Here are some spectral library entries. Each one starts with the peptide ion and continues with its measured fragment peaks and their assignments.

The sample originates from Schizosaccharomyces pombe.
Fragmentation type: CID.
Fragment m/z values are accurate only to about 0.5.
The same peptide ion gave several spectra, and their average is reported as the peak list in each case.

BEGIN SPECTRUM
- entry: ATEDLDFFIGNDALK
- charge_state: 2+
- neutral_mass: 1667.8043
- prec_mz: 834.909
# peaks
446.4, 8 [y4+]; 560.3, 17 [y5+]; 617.3, 100 [y6+]; 618.4, 9 [y6+ 13C]; 627.3, 7 [b6-H2O+]
645.3, 11 [b6+]; 730.4, 49 [y7+]; 749.2, 7; 774.3, 18 [b7-H2O+]; 792.3, 20 [b7+]
799.2, 30 [y14++]; 800.3, 8; 803.6, 7; 808.2, 21; 808.8, 10
810.5, 8; 812.5, 7; 813.3, 9; 816.2, 18; 817.3, 22
819.2, 19; 820.2, 8; 822.5, 12; 825.9, 15 [precursor-H2O++]; 877.5, 53 [y8+]
878.4, 8 [y8+ 13C]; 921.4, 16 [b8-H2O+]; 939.3, 23 [b8+]; 1024.6, 34 [y9+]; 1025.5, 7 [y9+ 13C]
1034.4, 31 [b9-H2O+]; 1035.3, 7 [b9-H2O+ 13C]; 1052.4, 42 [b9+]; 1053.4, 7 [b9+ 13C]; 1109.5, 10 [b10+]
1139.5, 34 [y10+]; 1140.6, 8 [y10+ 13C]; 1223.6, 7 [b11+]; 1504.6, 7 [b14-H2O+]; 1522.6, 15 [b14+]
END SPECTRUM
Probability correct: 99%

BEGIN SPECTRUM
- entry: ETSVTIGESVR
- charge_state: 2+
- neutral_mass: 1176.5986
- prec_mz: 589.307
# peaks
274.2, 3 [y2+]; 353.1, 4; 361.2, 16 [y3+]; 371.2, 4; 381.2, 8 [y7++]
399.2, 11 [b4-H2O+]; 417.2, 2 [b4+]; 464.1, 2; 465.4, 5; 482.2, 18
490.3, 9 [y4+]; 500.2, 15 [b5-H2O+]; 529.3, 2 [y5-H2O+]; 536.4, 3; 547.3, 100 [y5+]
548.4, 10 [y5+ 13C]; 553.8, 5; 554.2, 3; 558.5, 2; 562.6, 7
567.4, 3; 571.4, 25; 577.4, 6; 578.2, 3; 580.3, 19 [precursor-H2O++]
580.9, 3; 595.3, 20; 596.3, 2; 613.2, 17; 631.3, 4 [b6+]
660.4, 26 [y6+]; 661.4, 3 [y6+ 13C]; 670.4, 4 [b7-H2O+]; 761.3, 60 [y7+]; 762.5, 8
799.4, 7 [b8-H2O+]; 860.5, 4 [y8+]; 886.4, 2 [b9-H2O+]; 947.5, 9 [y9+]; 967.4, 3
END SPECTRUM
Probability correct: 99%

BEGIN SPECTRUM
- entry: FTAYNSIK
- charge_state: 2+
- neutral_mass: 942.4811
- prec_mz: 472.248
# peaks
158.1, 3; 176.1, 18; 221.1, 16 [a2+]; 231.1, 4; 249.1, 20 [b2+]
260.2, 2 [y2+]; 302.2, 5 [b3-H2O+]; 358.4, 4; 415.1, 2; 419.8, 17
421.9, 6; 432.7, 3; 436.1, 4; 439.8, 3; 441.1, 4
441.9, 3; 444.3, 3 [y4-NH3+]; 449.7, 6; 450.7, 5; 453.2, 6
454.3, 12; 455.2, 7; 456.2, 3; 457.3, 4; 460.2, 7
461.4, 6; 463.3, 92 [precursor-H2O++]; 464.3, 4; 465.5, 3; 535.3, 3
576.8, 3; 578.0, 2; 624.3, 15 [y5+]; 632.4, 3; 695.3, 100 [y6+]
696.4, 14 [y6+ 13C]; 745.4, 4; 796.3, 8 [y7+]; 797.4, 3 [b7+]; 806.4, 6
END SPECTRUM
Probability correct: 99%

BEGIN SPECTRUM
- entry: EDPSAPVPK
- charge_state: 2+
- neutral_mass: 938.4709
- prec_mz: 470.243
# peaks
226.1, 3; 227.1, 3; 244.2, 21 [y2+]; 245.1, 4 [b2+]; 285.1, 3
324.3, 3; 348.3, 59 [y7++]; 348.9, 2; 353.0, 2; 372.1, 2
380.2, 3; 393.2, 7; 398.0, 2; 411.3, 5; 417.1, 3
424.0, 4; 425.2, 2; 426.2, 2; 429.2, 3 [b4+]; 434.5, 5
435.0, 13; 436.1, 7; 437.2, 2; 438.9, 3; 440.4, 34 [y4+]
441.2, 2 [y4+ 13C]; 442.4, 3; 443.3, 4; 452.1, 23; 453.2, 5
454.3, 2; 461.2, 100 [precursor-H2O++]; 461.8, 8; 464.0, 4; 482.1, 14 [b5-H2O+]
511.3, 7 [y5+]; 598.3, 4 [y6+]; 662.3, 4; 678.2, 24; 695.4, 13 [y7+]
END SPECTRUM
Probability correct: 99%

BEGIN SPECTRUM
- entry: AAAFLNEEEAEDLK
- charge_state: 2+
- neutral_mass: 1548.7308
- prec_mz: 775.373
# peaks
260.2, 9 [y2+]; 375.3, 19 [y3+]; 474.2, 18 [b5+]; 504.3, 16 [y4+]; 571.2, 10 [b6-NH3+]
575.3, 20 [y5+]; 588.4, 9 [b6+]; 601.2, 11; 618.3, 9; 619.3, 15
636.2, 15; 668.9, 18 [y11++]; 674.3, 22; 700.3, 17 [b7-NH3+]; 701.5, 10
704.4, 35 [y6+]; 722.3, 23; 739.9, 13 [y13++]; 740.4, 15; 752.7, 9
756.1, 15; 757.7, 22; 763.2, 9; 765.7, 26; 766.3, 23 [precursor-H2O++]
833.4, 35 [y7+]; 913.4, 100; 914.5, 39; 962.5, 27 [y8+]; 975.5, 9 [b9+]
984.4, 11; 1046.4, 9 [b10+]; 1076.4, 97 [y9+]; 1077.6, 18 [y9+ 13C]; 1175.5, 18 [b11+]
1189.5, 38 [y10+]; 1289.5, 9; 1290.4, 14 [b12+]; 1336.5, 11 [y11+]; 1403.5, 13 [b13+]
END SPECTRUM
Probability correct: 99%